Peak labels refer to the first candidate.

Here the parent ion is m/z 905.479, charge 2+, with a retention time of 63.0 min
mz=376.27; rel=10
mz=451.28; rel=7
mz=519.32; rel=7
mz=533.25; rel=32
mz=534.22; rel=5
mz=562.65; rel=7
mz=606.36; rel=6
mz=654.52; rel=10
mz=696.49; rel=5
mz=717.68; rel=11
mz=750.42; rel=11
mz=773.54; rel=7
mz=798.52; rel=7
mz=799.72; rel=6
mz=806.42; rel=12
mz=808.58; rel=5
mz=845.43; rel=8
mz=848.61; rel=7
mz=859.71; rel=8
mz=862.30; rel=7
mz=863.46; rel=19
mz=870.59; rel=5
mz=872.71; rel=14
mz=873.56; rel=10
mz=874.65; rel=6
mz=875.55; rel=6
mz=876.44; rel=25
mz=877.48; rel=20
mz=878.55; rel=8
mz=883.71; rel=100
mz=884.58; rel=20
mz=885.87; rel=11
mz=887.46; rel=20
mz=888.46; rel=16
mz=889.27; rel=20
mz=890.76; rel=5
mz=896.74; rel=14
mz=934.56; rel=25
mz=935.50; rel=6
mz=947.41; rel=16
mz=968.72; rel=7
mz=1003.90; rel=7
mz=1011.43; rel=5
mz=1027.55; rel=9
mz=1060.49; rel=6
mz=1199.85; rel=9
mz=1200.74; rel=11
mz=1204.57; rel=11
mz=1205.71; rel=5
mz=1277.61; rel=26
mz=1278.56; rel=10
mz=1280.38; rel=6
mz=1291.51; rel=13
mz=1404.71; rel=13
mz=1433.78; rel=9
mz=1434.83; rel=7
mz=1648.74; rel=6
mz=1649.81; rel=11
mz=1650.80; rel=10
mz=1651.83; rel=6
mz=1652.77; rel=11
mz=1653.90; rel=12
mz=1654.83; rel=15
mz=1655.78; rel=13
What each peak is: 533.25 [y4], 876.44 [y7 +PMD], 947.41 [y8 +A], 1060.49 [y9 +I], 1204.57 [y11 +GS], 1291.51 [y12 +S], 1404.71 [y13 +L], 519.32 [b2 +(+304.21)-TL], 606.36 [b3 +S], 750.42 [b5 +GS], 863.46 [b6 +I], 934.56 [b7 +A], 1277.61 [b10 +PMD], 845.43 [b6-H2O], 896.74 [precursor-H2O^2], 534.22 [y4 M+1], 935.50 [b7 M+1], 1205.71 [y11 M+1], 1278.56 [b10 M+1]
Candidate sequences: {"(+304.21)-TLSGSIAPMDVC(+57.02)VR": 0.99}
Modified residues: a TMTpro tag on the N-terminus and carbamidomethylation on C12 | Calculated monoisotopic mass: 1808.9449 Da | Intensity explained: 33% | Cleavages seen: 7 of 13 | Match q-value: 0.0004 | Observed mass: 1808.943 Da | Order taken from the database: G4-S5, P8-D10, V11-R14

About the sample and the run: The sample comes from Homo sapiens. Proteins were cut into peptides with trypsin. Recorded with CID fragmentation (instrument: Orbitrap Eclipse). Fragments were measured at unit resolution, so match them within 0.5 m/z.